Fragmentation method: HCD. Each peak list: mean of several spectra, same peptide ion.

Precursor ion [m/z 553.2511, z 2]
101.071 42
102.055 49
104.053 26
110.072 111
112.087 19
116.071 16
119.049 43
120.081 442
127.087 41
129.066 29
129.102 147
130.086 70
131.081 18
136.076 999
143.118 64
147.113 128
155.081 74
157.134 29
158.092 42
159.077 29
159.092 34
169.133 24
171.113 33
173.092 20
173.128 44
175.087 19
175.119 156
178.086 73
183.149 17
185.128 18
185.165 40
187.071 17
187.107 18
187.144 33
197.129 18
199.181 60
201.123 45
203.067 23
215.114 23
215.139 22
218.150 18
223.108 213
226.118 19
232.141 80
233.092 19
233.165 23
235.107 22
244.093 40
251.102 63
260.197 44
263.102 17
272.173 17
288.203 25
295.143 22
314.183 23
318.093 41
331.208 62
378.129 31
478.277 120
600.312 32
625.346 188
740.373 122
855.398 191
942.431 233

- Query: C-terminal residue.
  R, arginine.

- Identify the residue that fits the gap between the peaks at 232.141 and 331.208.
  Between the peaks lies a gap of 99.067, matching valine (V), for which the residue mass is 99.068.

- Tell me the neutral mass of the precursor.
  1104.488 Da = 2 × (m/z − 1.00728).

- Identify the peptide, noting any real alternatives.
  YSDDFFVGR - 99%

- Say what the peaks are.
  112.087 -> immonium R-NH3, 120.081 -> immonium F, 136.076 -> immonium Y, 158.092 -> y1-NH3, 175.119 -> y1, 203.067 -> SD internal, 215.114 -> y2-NH3, 223.108 -> a2, 232.141 -> y2, 233.092 -> b2-H2O, 235.107 -> DF-CO internal, 251.102 -> b2, 263.102 -> DF internal, 295.143 -> FF internal, 314.183 -> y3-NH3, 318.093 -> SDD internal, 331.208 -> y3, 378.129 -> DDF internal, 478.277 -> y4, 625.346 -> y5, 740.373 -> y6, 855.398 -> y7, 942.431 -> y8